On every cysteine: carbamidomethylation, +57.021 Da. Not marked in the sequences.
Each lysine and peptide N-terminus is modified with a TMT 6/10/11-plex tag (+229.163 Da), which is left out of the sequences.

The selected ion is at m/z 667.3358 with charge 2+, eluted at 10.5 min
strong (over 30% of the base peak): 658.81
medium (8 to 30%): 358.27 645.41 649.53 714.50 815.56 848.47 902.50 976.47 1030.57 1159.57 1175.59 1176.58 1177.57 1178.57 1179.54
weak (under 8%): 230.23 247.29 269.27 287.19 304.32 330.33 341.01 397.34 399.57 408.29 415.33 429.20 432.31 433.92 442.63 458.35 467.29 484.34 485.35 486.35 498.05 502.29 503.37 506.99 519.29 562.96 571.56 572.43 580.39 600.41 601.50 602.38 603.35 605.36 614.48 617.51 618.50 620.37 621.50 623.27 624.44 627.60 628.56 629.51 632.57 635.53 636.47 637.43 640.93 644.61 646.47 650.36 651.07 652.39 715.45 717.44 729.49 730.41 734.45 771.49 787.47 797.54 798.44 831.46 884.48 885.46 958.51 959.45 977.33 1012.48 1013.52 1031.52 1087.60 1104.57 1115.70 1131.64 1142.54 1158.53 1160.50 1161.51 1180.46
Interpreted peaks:
  519.29 y4
  620.37 y5
  734.45 y6
  848.47 y7
  976.47 y8
  358.27 b1
  486.35 b2
  600.41 b3
  714.50 b4
  815.56 b5
  902.50 b6
  1030.57 b7
  1159.57 b8
  502.29 y4-NH3
  831.46 y7-NH3
  958.51 y8-H2O
  959.45 y8-NH3
  884.48 b6-H2O
  1142.54 b8-NH3
  330.33 a1
  1131.64 a8
  658.81 parent-H2O++
  601.50 b3 iso1
  621.50 y5 iso1
  715.45 b4 iso1
  977.33 y8 iso1
  1031.52 b7 iso1
  1160.50 b8 iso1
Peptide: QQNNTSQER (confidence 0.99)
Theoretical neutral mass: 1332.6585 Da; Bond coverage: 8 of 8; Protein's organism: Homo sapiens

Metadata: Source species: Homo sapiens. Digestion: trypsin. Data were collected with CID fragmentation on Orbitrap Fusion Lumos. Low-resolution MS/MS; allow 0.5 m/z on fragment masses.